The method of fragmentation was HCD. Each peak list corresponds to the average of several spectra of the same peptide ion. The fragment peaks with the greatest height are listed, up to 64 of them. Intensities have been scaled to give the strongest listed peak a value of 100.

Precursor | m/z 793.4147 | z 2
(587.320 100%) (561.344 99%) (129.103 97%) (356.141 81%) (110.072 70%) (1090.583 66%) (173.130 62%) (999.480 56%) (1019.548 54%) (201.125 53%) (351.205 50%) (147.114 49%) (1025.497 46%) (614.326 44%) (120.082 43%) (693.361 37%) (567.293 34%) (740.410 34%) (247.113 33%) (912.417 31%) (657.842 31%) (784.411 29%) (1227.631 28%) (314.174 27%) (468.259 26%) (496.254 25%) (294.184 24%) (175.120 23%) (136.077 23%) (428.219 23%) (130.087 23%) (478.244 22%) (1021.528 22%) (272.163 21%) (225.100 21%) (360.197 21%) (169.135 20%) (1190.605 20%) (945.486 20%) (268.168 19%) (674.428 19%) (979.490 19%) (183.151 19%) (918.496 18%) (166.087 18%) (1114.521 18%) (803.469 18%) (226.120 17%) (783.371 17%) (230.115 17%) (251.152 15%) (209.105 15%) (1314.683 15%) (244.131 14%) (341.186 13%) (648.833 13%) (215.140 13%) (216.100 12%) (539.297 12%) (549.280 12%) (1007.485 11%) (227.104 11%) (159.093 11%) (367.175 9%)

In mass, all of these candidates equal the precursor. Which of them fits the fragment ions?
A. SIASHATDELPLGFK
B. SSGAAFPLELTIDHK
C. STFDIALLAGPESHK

A, which is SIASHATDELPLGFK.

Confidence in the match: 99%
Fragment assignments: {"y5": 561.34, "y1-H2O": 129.10, "imm H": 110.07, "y10": 1090.58, "a2": 173.13, "y9": 1019.55, "b2": 201.13, "y3": 351.21, "y1": 147.11, "b10": 1025.50, "y11++": 614.33, "imm F": 120.08, "y13++": 693.36, "b6": 567.29, "b9": 912.42, "y12++": 657.84, "parent-H2O++": 784.41, "a5": 468.26, "b5": 496.25, "y2": 294.18, "y1-NH3": 130.09, "b5-H2O": 478.24, "b3": 272.16, "SH internal": 225.10, "PLG internal": 268.17, "y6": 674.43, "y8": 918.50, "y7": 803.47, "b8": 783.37, "HA internal": 209.11, "y12": 1314.68, "b4-H2O": 341.19, "y12-H2O++": 648.83, "a6": 539.30, "b6-H2O": 549.28, "b10-H2O": 1007.49, "ASHA internal": 367.18}